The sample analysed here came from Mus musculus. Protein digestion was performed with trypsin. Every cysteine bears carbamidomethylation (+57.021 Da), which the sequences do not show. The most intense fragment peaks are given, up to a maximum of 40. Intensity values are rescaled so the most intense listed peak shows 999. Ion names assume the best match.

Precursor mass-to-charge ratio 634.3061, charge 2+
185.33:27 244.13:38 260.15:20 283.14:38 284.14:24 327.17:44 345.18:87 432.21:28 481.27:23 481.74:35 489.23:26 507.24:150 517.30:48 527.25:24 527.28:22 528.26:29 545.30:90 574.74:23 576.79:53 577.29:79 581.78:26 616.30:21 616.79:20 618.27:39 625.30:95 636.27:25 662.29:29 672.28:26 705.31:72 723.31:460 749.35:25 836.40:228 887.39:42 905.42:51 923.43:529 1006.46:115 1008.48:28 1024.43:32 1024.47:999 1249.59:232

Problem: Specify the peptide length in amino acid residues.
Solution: 12 amino acid residues.

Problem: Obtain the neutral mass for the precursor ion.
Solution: First m/z − 1.00728, then × 2: 1266.598 Da.

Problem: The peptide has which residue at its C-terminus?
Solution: Residue: lysine (K).

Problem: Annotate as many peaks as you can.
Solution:
ion	m/z
y5	507.24
y6 +E	636.27
y7 +S	723.31
y8 +I	836.40
y9 +S	923.43
y10 +T	1024.47
y11 2+ +K	576.79
b2 +DK	244.13
b3 +T	345.18
b4 +S	432.21
b5 +I	545.30
b9	905.42
y5-H2O	489.23
y6-H2O	618.27
y7-H2O	705.31
y10-H2O	1006.46
b3-H2O	327.17
b5-H2O	527.28
b5-NH3	528.26
b9-H2O	887.39
a5	517.30
p-H2O 2+	625.30

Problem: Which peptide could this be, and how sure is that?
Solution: DKTSISESGSEK (prob. 99%)

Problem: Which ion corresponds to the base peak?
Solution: The ion observed at m/z 1024.47 is y10. It represents the last 10 residues (TSISESGSEK), charge 1+.

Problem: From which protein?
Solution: Isoform 2 of Cylicin-2 (Cylc2, A0A571BEE2-2), residues 435 to 446.